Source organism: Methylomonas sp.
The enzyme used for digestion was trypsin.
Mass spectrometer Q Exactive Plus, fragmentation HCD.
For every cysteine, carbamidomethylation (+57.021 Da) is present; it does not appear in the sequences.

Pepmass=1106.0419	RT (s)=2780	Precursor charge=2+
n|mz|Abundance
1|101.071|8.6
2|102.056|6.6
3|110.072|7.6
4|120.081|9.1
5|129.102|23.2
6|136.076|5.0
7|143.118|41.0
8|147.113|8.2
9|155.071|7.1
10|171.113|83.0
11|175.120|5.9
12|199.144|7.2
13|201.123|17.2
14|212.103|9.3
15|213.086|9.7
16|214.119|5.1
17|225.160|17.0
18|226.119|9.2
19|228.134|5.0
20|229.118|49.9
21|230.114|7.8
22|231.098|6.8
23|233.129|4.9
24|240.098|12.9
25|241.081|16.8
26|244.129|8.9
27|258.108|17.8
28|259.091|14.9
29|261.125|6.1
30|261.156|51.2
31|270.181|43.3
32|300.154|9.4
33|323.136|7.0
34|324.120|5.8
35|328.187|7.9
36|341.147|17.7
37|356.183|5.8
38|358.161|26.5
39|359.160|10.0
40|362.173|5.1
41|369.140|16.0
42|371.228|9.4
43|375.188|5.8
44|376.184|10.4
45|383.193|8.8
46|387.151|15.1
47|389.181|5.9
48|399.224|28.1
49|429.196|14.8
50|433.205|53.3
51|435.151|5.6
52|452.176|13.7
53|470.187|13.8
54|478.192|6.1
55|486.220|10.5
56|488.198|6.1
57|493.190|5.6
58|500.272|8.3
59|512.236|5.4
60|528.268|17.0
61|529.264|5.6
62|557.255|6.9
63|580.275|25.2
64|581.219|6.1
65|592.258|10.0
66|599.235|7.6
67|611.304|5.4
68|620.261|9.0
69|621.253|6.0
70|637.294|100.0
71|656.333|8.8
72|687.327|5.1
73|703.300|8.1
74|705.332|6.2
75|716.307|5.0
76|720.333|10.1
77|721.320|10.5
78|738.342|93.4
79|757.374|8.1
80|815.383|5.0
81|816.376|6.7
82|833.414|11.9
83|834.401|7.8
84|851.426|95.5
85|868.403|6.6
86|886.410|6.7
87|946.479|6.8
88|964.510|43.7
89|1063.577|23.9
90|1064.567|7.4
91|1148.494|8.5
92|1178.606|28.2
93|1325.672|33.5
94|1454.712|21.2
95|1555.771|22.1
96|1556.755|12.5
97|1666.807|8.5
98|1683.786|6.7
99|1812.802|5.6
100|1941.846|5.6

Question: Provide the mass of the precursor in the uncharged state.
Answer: By the relation M = (m/z − 1.00728) × 2, M is 2210.069 Da.

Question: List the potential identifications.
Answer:
* AVVEEQTEFDVILTGFGDNK: 0.99

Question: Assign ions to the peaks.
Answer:
101.071,immonium Q
102.056,immonium E
120.081,immonium F
129.102,y1-H2O
143.118,a2
147.113,y1
171.113,b2
199.144,VV internal
201.123,VE-CO internal
212.103,QT-H2O internal
213.086,TE-H2O internal
229.118,VE internal
230.114,QT internal
231.098,TE internal
240.098,EQ-H2O internal
241.081,EE-H2O internal
244.129,y2-NH3
258.108,EQ internal
259.091,EE internal
261.156,y2
270.181,b3
328.187,VVE internal
358.161,VEE internal
359.160,y3-NH3
362.173,FDV internal
369.140,EEQ-H2O internal
371.228,a4
376.184,y3
387.151,EEQ internal
399.224,b4
433.205,y4
486.220,VEEQ internal
488.198,EEQT internal
493.190,TEFD internal
500.272,a5
528.268,b5
580.275,y5
620.261,y6-NH3
637.294,y6
720.333,y7-H2O
721.320,y7-NH3
738.342,y7
757.374,b7
833.414,y8-H2O
834.401,y8-NH3
851.426,y8
868.403,b8-H2O
886.410,b8
964.510,y9
1063.577,y10
1178.606,y11
1325.672,y12
1454.712,y13
1555.771,y14
1666.807,y15-NH3

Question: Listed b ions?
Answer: b2, b3, b4, b5, b7 and b8.

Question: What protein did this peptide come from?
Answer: Large ribosomal subunit protein bL12 (rplL, A0A177PJI9, Methylomonas koyamae), residues 49 to 68.

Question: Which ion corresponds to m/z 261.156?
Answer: At m/z 261.156 the ion is y2, which denotes the last 2 residues (NK), charge 1+.